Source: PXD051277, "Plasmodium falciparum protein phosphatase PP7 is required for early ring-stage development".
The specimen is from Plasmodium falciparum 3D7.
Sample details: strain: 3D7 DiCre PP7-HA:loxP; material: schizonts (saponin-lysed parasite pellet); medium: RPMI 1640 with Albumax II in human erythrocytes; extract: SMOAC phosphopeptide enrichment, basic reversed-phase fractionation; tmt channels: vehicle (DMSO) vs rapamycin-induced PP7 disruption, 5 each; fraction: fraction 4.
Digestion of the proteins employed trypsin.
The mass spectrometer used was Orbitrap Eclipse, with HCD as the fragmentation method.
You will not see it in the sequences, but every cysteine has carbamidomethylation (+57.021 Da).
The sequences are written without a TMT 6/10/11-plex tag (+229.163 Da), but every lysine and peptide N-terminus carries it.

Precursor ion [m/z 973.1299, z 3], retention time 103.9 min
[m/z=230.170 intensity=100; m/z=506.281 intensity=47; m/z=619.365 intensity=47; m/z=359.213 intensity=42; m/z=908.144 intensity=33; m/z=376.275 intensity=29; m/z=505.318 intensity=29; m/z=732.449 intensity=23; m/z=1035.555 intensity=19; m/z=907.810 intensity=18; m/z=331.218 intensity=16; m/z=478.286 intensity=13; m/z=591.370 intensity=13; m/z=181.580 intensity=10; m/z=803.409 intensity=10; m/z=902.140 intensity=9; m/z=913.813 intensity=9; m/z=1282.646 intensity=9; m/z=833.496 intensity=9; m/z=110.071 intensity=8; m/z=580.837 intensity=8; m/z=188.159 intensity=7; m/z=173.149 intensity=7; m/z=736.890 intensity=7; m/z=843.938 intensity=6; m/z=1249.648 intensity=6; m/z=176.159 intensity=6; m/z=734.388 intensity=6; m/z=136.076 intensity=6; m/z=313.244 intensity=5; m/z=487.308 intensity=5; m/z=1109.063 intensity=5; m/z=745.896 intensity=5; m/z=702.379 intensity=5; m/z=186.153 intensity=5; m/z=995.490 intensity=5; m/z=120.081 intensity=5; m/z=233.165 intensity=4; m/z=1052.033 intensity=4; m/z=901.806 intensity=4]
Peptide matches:
#1 EFIITSDVDS[+79.9663]NEKS[+79.9663]NDEK	probable, 95%
#2 EFIITS[+79.9663]DVDSNEKS[+79.9663]NDEK	unlikely, 5%
Calculated monoisotopic mass: 2916.3651 Da; Matched intensity: 71%; Cleavages seen: 10 of 17; Source protein: Uncharacterized protein (PF3D7_1014900, Q8IJP6); Protein's organism: Plasmodium falciparum
Peaks accounted for, taking the likeliest candidate: [(120.081, "imm F"), (230.170, "whole tag"), (331.218, "a1"), (359.213, "b1"), (376.275, "y1"), (478.286, "a2"), (487.308, "y2-H2O"), (505.318, "y2"), (506.281, "b2"), (580.837, "y6-H3PO4++"), (591.370, "a3"), (619.365, "b3"), (702.379, "y8-H3PO4++"), (732.449, "b4"), (734.388, "y4"), (803.409, "y5-H3PO4"), (833.496, "b5"), (1035.555, "b7"), (1249.648, "b9")]